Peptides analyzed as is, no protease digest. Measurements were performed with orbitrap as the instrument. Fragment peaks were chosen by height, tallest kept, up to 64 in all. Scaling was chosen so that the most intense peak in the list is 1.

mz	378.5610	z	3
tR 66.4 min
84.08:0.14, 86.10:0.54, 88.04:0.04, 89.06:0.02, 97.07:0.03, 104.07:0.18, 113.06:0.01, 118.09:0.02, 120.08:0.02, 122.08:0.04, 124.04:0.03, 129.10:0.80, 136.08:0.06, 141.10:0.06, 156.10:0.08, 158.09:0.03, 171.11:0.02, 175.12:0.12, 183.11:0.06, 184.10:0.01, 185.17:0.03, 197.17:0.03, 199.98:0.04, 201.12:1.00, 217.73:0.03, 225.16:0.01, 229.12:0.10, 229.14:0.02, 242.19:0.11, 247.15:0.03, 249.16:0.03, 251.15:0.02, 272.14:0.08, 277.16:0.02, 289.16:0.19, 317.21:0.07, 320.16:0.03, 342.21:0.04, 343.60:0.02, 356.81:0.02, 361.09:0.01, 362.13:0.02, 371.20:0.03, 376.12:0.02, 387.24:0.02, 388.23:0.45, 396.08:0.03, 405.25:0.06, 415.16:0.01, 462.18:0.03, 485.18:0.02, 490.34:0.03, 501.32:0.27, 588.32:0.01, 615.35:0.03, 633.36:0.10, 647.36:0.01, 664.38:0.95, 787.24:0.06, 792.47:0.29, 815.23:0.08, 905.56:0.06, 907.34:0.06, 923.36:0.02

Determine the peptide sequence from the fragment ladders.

The precursor at m/z 378.5610, charge 3+, has a neutral mass of 1132.661 Da.

y ladder (C-terminus first), start = water + proton (19.018):
y1 175.12: +156.10 = R
y2 289.16: +114.04 = N
y3 388.23: +99.07 = V
y4 501.32: +113.09 = L/I
y5 664.38: +163.06 = Y
y6 792.47: +128.09 = K
y7 905.56: +113.09 = L/I
MH+ minus the last y ion: 228.11 = maybe D + L/I, or E + V, or M + P; order not shown

b series, N-terminal residue first, counted from a proton (1.007):
b2 229.12: +228.11 = maybe D + L/I, or E + V, or M + P; order not shown
b3 342.21: +113.09 = L/I
b5 633.36: +291.15 = maybe K + Y; order not shown

Partial sequence: <228.11>LKYLVNR. Any L could be I.

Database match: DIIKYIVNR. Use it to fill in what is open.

228.11 Da is DI, whose residues add up to 228.111.
Peptide mass: 1132.660 Da (calculated).

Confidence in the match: 99%
Explained peaks: imm K-NH3 at 84.08, imm L/I at 86.10, a1 at 88.04, imm Y at 136.08, y1-NH3 at 158.09, y1 at 175.12, a2 at 201.12, b2 at 229.12, internal-IK at 242.19, internal-YI-CO at 249.16, y2-NH3 at 272.14, internal-YI at 277.16, y2 at 289.16, b3 at 342.21, y3-NH3 at 371.20, y3 at 388.23, internal-IKY at 405.25, y4 at 501.32, b5-H2O at 615.35, b5 at 633.36, y5-NH3 at 647.36, y5 at 664.38, y6 at 792.47, y7 at 905.56